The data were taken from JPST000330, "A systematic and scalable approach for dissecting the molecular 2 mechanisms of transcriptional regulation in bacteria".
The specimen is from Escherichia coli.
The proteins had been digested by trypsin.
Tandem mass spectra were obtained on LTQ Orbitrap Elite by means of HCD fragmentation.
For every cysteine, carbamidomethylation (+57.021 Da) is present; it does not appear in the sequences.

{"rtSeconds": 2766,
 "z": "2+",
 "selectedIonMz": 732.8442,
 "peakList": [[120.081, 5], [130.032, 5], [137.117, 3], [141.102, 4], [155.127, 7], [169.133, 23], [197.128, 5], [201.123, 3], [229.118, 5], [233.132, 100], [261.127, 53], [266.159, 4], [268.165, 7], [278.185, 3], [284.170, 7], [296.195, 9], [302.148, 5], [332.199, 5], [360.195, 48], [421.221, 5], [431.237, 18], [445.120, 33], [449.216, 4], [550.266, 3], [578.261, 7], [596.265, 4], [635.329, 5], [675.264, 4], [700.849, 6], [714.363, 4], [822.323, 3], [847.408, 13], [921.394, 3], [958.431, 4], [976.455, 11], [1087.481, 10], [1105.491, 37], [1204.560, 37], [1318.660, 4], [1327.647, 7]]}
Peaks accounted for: [(120.081, "imm F"), (137.117, "y1-18"), (155.127, "y1"), (197.128, "b2-64"), (201.123, "internal VE-28"), (229.118, "internal VE"), (233.132, "a2"), (261.127, "b2"), (266.159, "y2-18"), (284.170, "y2"), (296.195, "b3-64"), (302.148, "internal PGF"), (332.199, "a3"), (360.195, "b3"), (431.237, "y3"), (449.216, "internal PGFF"), (578.261, "internal PGFFE"), (635.329, "y5"), (700.849, "precursor-64^2"), (714.363, "y6-18"), (847.408, "y7"), (958.431, "y8-18"), (976.455, "y8"), (1087.481, "y9-18"), (1105.491, "y9"), (1204.560, "y10")]
What it could be:
1) M[Oxidation]LVEEDPGFFEK[Label:13C(6)15N(2)] (confidence 99%)
Modified residues: oxidation on M1 and a heavy SILAC label on K12
Mass error: +0.3 ppm
Share of listed intensity explained: 80%
From protein: Carbonic anhydrase 2 (can, P61517)
Species: Escherichia coli
Observed mass: 1463.674 Da
Residues whose order the peaks leave open: M1-L2, D6-P7, G8-F9